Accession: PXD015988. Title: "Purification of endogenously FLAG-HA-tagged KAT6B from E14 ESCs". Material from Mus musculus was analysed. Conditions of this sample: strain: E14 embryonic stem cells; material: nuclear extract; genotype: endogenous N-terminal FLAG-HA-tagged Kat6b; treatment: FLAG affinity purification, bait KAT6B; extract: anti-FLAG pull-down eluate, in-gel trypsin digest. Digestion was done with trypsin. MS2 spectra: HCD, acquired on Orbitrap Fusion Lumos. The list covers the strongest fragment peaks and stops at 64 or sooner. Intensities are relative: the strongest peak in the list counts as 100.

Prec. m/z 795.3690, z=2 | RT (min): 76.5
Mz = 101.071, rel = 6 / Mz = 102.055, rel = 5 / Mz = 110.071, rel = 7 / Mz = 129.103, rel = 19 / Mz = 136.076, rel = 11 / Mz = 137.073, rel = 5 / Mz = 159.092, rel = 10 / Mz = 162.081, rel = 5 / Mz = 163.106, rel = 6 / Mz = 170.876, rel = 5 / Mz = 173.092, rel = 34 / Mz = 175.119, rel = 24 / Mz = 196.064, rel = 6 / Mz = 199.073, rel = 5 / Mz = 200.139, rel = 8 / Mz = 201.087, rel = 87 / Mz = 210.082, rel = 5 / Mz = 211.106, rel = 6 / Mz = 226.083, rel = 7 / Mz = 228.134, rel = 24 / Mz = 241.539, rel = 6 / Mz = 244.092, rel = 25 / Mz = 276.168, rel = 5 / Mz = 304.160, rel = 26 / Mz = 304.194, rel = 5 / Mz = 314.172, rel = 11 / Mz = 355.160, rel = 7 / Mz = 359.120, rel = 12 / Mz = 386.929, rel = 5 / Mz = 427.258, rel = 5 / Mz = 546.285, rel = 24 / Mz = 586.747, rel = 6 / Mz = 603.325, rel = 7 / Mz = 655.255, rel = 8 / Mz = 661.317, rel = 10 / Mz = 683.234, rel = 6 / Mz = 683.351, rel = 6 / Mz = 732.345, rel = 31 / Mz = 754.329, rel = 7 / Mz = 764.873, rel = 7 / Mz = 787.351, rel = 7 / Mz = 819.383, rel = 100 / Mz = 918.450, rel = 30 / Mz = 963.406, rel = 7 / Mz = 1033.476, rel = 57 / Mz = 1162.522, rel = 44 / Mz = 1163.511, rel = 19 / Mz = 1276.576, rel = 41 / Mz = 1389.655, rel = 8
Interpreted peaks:
- immonium E, 102.055
- a2, 173.092
- y1, 175.119
- int. LN-CO, 200.139
- b2, 201.087
- int. NE-H2O, 226.083
- int. LN, 228.134
- int. NE, 244.092
- y2, 304.160
- b3, 314.172
- int. NED, 359.120
- y4, 546.285
- b6-NH3, 655.255
- y5, 661.317
- y6, 732.345
- b7-NH3, 754.329
- y7, 819.383
- y8, 918.450
- y9, 1033.476
- y10, 1162.522
- y11, 1276.576
- y12, 1389.655
Match: AELNEDVSADLEER (prob. 99%)
Modifications: none
Elemental formula: C64H104N18O29
Matched intensity: 76%
Bond coverage: 11 of 13
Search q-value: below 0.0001
Species: Mus musculus
Precursor neutral mass: 1588.723 Da
Residues the ladder does not order: A1-E2, L11-E12